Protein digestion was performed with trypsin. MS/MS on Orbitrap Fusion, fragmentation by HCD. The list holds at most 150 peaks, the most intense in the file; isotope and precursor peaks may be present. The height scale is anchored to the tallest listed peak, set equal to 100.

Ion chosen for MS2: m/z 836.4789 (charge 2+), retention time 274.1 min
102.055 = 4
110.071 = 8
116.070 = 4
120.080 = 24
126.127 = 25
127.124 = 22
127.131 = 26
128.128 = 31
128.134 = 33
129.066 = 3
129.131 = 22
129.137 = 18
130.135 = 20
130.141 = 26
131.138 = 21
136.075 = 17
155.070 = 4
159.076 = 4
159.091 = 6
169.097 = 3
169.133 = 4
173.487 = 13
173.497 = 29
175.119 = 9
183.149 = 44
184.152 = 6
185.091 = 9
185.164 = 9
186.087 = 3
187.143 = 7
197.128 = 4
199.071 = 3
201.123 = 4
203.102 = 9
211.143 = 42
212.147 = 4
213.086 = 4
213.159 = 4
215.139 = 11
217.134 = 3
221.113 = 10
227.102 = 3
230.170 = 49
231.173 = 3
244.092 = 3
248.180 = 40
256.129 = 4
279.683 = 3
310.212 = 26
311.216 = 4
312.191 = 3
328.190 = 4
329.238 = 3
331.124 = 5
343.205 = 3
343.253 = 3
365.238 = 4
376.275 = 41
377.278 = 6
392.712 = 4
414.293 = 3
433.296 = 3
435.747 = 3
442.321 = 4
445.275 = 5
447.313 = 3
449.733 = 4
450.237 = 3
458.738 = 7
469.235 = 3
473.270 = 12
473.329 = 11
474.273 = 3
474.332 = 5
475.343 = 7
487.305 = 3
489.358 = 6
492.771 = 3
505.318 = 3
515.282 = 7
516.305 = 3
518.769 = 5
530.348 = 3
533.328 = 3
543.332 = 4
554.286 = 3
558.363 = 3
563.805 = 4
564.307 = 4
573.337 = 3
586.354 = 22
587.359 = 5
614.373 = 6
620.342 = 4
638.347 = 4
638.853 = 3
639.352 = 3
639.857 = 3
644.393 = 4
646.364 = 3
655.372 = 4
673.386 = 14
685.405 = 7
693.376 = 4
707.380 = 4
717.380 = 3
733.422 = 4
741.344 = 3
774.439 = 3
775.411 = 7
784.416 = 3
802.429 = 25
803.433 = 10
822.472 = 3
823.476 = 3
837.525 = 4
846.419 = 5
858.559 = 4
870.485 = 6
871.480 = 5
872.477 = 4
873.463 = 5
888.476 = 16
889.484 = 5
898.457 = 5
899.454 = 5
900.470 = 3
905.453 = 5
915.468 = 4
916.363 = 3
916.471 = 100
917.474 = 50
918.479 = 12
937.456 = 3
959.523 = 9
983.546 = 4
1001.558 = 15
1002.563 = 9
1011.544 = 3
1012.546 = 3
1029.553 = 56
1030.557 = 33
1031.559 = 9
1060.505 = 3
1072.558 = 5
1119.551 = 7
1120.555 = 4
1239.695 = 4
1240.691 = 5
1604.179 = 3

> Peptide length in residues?
Residue count: 13.

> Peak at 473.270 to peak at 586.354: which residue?
A gap of 113.084 fits leucine or isoleucine (L/I), residue mass 113.084.

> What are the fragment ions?
221.113,y2+
473.270,b2+
586.354,b3+
673.386,b4+
802.429,b5+
916.471,b6+
1029.553,b7+
1239.695,b9+
102.055,y1-H2O+
203.102,y2-H2O+
655.372,b4-H2O+
784.416,b5-H2O+
898.457,b6-H2O+
1011.544,b7-H2O+
445.275,a2+
558.363,a3+
888.476,a6+
1001.558,a7+
310.212,internal PIV
331.124,internal SEN
159.091,imm(W)
230.170,tag ion
126.127,reporter ion
127.124,reporter ion
127.131,reporter ion
128.128,reporter ion
128.134,reporter ion
129.131,reporter ion
129.137,reporter ion
130.135,reporter ion
130.141,reporter ion
131.138,reporter ion
231.173,tag ion isotope
311.216,internal PIV isotope
474.273,b2+ isotope
587.359,b3+ isotope
803.433,b5+ isotope
889.484,a6+ isotope
899.454,b6-H2O+ isotope
917.474,b6+ isotope
918.479,b6+ 2nd isotope
1002.563,a7+ isotope
1012.546,b7-H2O+ isotope
1030.557,b7+ isotope
1031.559,b7+ 2nd isotope
1240.691,b9+ isotope

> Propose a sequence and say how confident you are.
{"[TMT6plex]-GWISENIPIVITT": "very strong, 99%"}

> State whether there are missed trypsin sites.
Count: 0.

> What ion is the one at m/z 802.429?
The identity of the m/z 802.429 peak is b5+: the first 5 residues (GWISE), charge 1+.

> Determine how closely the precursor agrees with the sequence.
Referenced to the computed m/z of 836.4796, the error is -0.8 ppm.